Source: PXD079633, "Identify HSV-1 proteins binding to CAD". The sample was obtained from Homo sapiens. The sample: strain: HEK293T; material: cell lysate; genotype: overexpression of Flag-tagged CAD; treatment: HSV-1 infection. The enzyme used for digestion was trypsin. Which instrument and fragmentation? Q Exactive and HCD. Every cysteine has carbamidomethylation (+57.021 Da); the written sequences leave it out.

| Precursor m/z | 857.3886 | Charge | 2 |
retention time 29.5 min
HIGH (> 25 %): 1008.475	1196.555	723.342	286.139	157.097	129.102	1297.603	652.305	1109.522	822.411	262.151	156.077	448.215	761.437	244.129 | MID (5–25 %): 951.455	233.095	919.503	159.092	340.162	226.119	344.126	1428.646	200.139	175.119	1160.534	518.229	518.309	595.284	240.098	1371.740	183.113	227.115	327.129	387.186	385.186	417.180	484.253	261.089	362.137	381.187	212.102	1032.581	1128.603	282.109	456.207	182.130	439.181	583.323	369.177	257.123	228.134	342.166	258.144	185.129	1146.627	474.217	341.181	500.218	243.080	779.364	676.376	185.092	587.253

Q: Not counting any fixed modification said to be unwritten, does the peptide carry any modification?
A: No.

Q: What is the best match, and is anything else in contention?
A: GVEMTSTGEVAGFGESR
Probability: 99%

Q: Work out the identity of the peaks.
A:
1008.475,y(10)
1196.555,y(12)
723.342,y(7)
286.139,b(3)
157.097,b(2)
129.102,a(2)
1297.603,y(13)
652.305,y(6)
1109.522,y(11)
822.411,y(8)
262.151,y(2)
448.215,y(4)
951.455,y(9)
233.095,int(MT)
344.126,int(EMT-H2O)
1428.646,y(14)
175.119,y(1)
518.229,b(5)
595.284,y(5)
387.186,int(TGEV)
417.180,b(4)
261.089,int(EM)
362.137,int(EMT)
228.134,int(VAG)
258.144,a(3)
500.218,b(5)-H2O
243.080,int(EM-H2O)
587.253,b(6)-H2O

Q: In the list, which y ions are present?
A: y1, y2, y4, y5, y6, y7, y8, y9, y10, y11, y12, y13 and y14.

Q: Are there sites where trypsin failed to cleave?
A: No site was missed.